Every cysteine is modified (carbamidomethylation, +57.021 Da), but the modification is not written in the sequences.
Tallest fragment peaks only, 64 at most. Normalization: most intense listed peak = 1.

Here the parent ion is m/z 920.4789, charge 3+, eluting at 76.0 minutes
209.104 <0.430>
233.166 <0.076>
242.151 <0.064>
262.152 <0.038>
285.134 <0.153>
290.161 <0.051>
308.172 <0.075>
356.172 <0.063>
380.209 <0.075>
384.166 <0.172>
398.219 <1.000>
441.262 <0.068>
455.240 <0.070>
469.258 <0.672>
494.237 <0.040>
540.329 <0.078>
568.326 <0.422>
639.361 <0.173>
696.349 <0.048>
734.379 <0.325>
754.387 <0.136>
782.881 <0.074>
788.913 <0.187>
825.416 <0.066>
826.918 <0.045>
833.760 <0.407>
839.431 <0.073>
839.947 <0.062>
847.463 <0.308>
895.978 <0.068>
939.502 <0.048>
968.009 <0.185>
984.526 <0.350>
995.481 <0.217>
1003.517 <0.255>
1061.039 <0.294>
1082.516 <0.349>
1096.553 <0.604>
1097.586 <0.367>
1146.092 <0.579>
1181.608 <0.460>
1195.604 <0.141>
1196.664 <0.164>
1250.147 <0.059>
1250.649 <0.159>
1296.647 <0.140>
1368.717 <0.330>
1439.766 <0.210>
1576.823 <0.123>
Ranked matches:
- IFHAVADAGSLTHAGDVLHLSQSAVSR: firm
Formula: C120H191N37O38; Calculated mass: 2758.4151 Da; Mass error: -0.1 ppm; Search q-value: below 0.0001; Protein: Transcriptional regulator, LysR family (Pden_3972, A1B944); Residues: 15-41; Organism: Paracoccus denitrificans; Order not fixed by the main ion series: I1-F2, G15-D16, S21-V25, S26-R27
Fragment assignments: int HA 209.104 | a2 233.166 | int AVA 242.151 | y2 262.152 | int FH 285.134 | int HAV 308.172 | int FHA 356.172 | b3-H2O 380.209 | b3 398.219 | a4 441.262 | int FHAV 455.240 | b4 469.258 | a5 540.329 | b5 568.326 | b6 639.361 | b14 2+ 696.349 | y7 734.379 | b7 754.387 | y15 2+ 788.913 | b8 825.416 | y25 3+ 833.760 | y16 2+ 839.431 | y8 847.463 | y17 2+ 895.978 | y18 2+ 939.502 | y19 2+ 968.009 | y9 984.526 | y20 2+ 1003.517 | y21 2+ 1061.039 | y22 2+ 1096.553 | y10 1097.586 | y23 2+ 1146.092 | y24 2+ 1181.608 | y11 1196.664 | y25 2+ 1250.147 | y25 2+ isotope 1250.649 | y13 1368.717 | y14 1439.766 | y15 1576.823

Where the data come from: Organism of origin: Paracoccus denitrificans PD1222. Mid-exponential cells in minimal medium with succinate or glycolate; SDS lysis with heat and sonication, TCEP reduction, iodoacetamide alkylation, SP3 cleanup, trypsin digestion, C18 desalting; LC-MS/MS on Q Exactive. Sample conditions: strain: PD1222; material: cells; time: mid-exponential phase; extract: SDS lysate, tryptic peptides (SP3). Protein digestion was performed with trypsin. Acquisition instrument: Q Exactive.